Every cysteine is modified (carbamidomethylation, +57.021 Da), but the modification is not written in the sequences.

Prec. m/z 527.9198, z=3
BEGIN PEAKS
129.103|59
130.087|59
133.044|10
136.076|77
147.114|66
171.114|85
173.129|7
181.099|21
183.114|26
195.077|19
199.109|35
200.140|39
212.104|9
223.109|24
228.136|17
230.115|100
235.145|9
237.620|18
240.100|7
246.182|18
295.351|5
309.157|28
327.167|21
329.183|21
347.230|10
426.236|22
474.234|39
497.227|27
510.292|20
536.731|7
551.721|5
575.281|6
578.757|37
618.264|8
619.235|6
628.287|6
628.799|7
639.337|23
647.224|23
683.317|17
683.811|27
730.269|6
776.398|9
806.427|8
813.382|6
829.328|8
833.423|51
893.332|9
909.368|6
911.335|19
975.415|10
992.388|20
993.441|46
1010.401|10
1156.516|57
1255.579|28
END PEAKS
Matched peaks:
147.114	y(1)
246.182	y(2)
347.230	y(3)
510.292	y(4)
639.337	y(5)
776.398	y(6)
833.423	y(7)
993.441	y(8)
497.227	y(8)(2+)
1156.516	y(9)
578.757	y(9)(2+)
1255.579	y(10)
628.287	y(10)(2+)
199.109	b(2)
327.167	b(3)
426.236	b(4)
536.731	b(9)(2+)
618.264	b(10)(2+)
129.103	y(1)-H2O
130.087	y(1)-NH3
683.317	y(11)-H2O(2+)
683.811	y(11)-NH3(2+)
181.099	b(2)-H2O
309.157	b(3)-H2O
171.114	a(2)
200.140	internal-QV-CO
212.104	internal-TQ-H2O
228.136	internal-QV
230.115	internal-TQ
329.183	internal-TQV
133.044	imm. C(cam)
136.076	imm. Y
What it could be:
1. PTQVYCGHEYTVK (0.99)
Mods: only the fixed ones
Calculated mass: 1580.7293 Da
Precursor error: +5.2 ppm
Bond coverage: 11 of 12
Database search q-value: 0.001
Neutral mass: 1580.738 Da
Residues whose order the peaks leave open: P1-T2

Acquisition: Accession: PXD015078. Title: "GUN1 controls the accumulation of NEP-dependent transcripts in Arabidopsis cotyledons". Material from Arabidopsis thaliana was analysed. Experimental condition: strain: Col-0; genotype: wild type; material: seedlings (cotyledons); treatment: lincomycin; time: 6 days after sowing; extract: soluble protein fraction. Proteolysis: trypsin. The measurements were made on Q Exactive.